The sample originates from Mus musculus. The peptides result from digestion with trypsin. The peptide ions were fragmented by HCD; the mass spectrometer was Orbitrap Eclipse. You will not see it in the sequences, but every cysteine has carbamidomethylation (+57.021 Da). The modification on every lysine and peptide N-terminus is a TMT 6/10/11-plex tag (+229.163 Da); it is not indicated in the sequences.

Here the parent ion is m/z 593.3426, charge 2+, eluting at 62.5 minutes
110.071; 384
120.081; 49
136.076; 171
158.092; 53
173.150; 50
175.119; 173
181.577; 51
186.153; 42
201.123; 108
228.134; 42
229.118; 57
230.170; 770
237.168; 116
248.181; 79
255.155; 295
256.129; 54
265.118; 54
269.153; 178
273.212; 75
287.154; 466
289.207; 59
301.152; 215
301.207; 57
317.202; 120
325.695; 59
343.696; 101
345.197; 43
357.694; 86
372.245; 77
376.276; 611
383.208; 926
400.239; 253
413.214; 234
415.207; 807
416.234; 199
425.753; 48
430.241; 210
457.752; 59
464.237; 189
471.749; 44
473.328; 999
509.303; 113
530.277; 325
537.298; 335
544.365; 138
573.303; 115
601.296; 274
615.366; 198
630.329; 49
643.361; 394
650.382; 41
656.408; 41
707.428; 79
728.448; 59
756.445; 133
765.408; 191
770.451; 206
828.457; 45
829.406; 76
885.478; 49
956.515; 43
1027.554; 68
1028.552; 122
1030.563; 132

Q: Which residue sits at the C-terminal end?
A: Arginine (R)

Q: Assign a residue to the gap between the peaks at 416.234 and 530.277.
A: A gap of 114.043 fits asparagine (N), residue mass 114.043.

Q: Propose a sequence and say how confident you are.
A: ADNLIPGTR, 99%

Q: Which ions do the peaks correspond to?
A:
- 175.119: y1+
- 430.241: y4+
- 656.408: y6+
- 770.451: y7+
- 885.478: y8+
- 301.207: b1+
- 416.234: b2+
- 530.277: b3+
- 643.361: b4+
- 756.445: b5+
- 158.092: y1-NH3+
- 413.214: y4-NH3+
- 273.212: a1+
- 615.366: a4+
- 728.448: a5+
- 230.170: cleaved tag
Probable second peptide in the scan: SM[+15.9949]HLDIEYAPK [z=3] - y1+ 376.276, b2+ 464.237, y2+ 473.328, y3+ 544.365, b3+ 601.296, y4+ 707.428, b5+ 829.406